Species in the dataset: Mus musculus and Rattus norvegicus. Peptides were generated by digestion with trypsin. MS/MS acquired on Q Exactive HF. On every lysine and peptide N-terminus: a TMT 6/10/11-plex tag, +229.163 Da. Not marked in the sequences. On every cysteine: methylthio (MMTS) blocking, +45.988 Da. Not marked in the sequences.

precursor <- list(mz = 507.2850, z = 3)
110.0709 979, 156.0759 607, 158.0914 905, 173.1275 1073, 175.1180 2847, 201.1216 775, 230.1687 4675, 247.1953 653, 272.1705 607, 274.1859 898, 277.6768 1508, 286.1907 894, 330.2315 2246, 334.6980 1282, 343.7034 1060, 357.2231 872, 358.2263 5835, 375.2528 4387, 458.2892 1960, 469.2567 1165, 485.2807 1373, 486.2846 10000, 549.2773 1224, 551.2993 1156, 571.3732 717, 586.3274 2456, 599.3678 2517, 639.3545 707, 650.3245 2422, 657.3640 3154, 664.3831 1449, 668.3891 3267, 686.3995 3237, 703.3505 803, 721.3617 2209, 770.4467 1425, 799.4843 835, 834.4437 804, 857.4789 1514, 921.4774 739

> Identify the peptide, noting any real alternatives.
QQISLATQM(+15.99)VR
Confidence in the match: 0.99
Alternative assignments: nothing close

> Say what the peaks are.
y1-NH3: 158.0914
int(IS-CO): 173.1275
y1: 175.1180
int(IS): 201.1216
tag ion: 230.1687
y2: 274.1859
a1: 330.2315
y3-CH4SO: 357.2231
b1: 358.2263
a2: 458.2892
b2-NH3: 469.2567
y4-CH4SO: 485.2807
b2: 486.2846
y4: 549.2773
a3: 571.3732
y5-CH4SO: 586.3274
b3: 599.3678
y5: 650.3245
y6-CH4SO: 657.3640
b4-H2O: 668.3891
b4: 686.3995
y6-H2O: 703.3505
y6: 721.3617
y7-CH4SO: 770.4467
b5: 799.4843
y7: 834.4437
y8-CH4SO: 857.4789
y8: 921.4774

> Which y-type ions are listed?
y1, y2, y4, y5, y6, y7 and y8.

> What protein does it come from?
T-complex protein 1 subunit epsilon (Cct5, P80316, Mus musculus), residues 515 to 525; it is shared, with other genes numbering 1.